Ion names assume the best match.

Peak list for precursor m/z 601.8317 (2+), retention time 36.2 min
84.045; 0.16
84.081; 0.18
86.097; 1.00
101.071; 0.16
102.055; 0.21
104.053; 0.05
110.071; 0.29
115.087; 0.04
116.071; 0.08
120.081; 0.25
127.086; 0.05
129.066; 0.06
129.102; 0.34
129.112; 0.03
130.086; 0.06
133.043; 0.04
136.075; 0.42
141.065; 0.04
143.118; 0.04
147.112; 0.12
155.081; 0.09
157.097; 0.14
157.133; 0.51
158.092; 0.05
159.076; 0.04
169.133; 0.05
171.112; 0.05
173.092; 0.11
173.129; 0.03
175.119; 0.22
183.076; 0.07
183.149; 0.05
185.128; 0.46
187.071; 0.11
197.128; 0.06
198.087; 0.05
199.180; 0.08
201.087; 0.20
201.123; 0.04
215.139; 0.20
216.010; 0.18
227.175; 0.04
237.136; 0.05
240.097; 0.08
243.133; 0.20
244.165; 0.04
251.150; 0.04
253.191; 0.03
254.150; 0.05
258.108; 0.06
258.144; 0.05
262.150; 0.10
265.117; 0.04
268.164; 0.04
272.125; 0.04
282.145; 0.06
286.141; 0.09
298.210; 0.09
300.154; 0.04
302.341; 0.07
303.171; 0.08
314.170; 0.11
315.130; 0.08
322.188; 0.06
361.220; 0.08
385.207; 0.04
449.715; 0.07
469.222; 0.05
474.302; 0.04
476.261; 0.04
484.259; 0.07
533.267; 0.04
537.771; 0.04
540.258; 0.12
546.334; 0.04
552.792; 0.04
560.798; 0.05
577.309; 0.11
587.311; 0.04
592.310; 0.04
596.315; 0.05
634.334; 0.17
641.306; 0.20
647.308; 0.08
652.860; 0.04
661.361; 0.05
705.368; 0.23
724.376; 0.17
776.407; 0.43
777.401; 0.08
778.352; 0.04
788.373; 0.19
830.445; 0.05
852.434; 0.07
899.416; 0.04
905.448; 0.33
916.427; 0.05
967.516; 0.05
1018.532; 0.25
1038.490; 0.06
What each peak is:
* 84.045 = imm(E-H2O)
* 86.097 = imm(L/I)
* 102.055 = imm(E)
* 129.112 = imm(R)
* 133.043 = imm(C(cam))
* 157.133 = a2
* 158.092 = y1-NH3
* 175.119 = y1
* 185.128 = b2
* 262.150 = y2
* 272.125 = int(EAA)
* 298.210 = b3
* 314.170 = int(LEA)
* 361.220 = y3
* 385.207 = int(LEAA)
* 474.302 = y4
* 634.334 = y5
* 705.368 = y6
* 776.407 = y7
* 905.448 = y8
* 1018.532 = y9
Likeliest peptide: AILEAAC[+57.0215]IVSR (prob. 99%)
Modified residues: carbamidomethylation on C7
Molecular formula: C51H91N15O16S
Monoisotopic mass: 1201.6489 Da
Precursor error: -0.0 ppm
Source protein: Pyruvate, phosphate dikinase (QR46_0698, A0A132NZX6)
Protein positions: 692-702
Measured neutral mass: 1201.649 Da

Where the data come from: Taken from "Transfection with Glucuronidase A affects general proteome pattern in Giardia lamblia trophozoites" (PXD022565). Organism: Giardia duodenalis assemblage B. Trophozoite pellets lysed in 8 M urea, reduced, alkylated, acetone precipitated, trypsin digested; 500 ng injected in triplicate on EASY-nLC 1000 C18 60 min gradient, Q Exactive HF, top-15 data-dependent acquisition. The sample: strain: WBC6; material: trophozoites; genotype: wild type (untransfected); medium: modified TYI-S-33. Proteolysis: trypsin. Recorded with HCD fragmentation (instrument: Q Exactive HF).